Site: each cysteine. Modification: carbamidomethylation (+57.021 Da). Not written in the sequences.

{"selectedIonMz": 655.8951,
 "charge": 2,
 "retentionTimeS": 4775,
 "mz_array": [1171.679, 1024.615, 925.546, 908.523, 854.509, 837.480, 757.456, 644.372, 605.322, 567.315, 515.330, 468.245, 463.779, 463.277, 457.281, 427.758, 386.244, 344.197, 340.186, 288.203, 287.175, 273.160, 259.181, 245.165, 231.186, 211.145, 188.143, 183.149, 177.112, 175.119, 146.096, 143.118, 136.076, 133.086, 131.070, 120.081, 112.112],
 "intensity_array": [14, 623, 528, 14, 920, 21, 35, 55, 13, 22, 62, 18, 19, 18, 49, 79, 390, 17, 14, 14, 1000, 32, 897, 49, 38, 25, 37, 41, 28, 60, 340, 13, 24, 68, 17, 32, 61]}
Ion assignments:
175.12 y1 +R
288.20 y2 +I
515.33 y4 +QV
644.37 y5 +E
757.46 y6 +I
854.51 y7 +P
427.76 y7^2
925.55 y8 +A
463.28 y8^2
1024.62 y9 +V
1171.68 y10 +F
287.18 b2 +[+26.0157]-IF
386.24 b3 +V
457.28 b4 +A
837.48 y7-17
908.52 y8-17
112.11 a1
259.18 a2
183.15 int. PI-28
211.15 int. PI
340.19 int. PIE
468.25 int. PIEQ
567.32 int. PIEQV
120.08 F immonium
463.78 y8^2+i
Candidate sequences:
1. [+26.0157]-IFVAPIEQVIR (prob. 0.85)
Modified residues: an acetaldehyde adduct on the N-terminus | Calculated mass: 1309.7758 Da | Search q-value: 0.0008 | Measured neutral mass: 1309.776 Da | Residues the ladder does not order: Q8-V9

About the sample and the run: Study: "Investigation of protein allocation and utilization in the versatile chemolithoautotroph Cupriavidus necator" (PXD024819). Material from Cupriavidus necator H16 was analysed. The sample: strain: H16 (DSM 428); genome: GCA_000009285.2; material: whole cells; setting: chemostat steady state; medium: minimal medium, ammonium limitation (fructose carbon source); dilution rate: 0.20 per hour. Digestion enzyme: trypsin. Fragmentation by HCD; spectra measured on Q Exactive HF.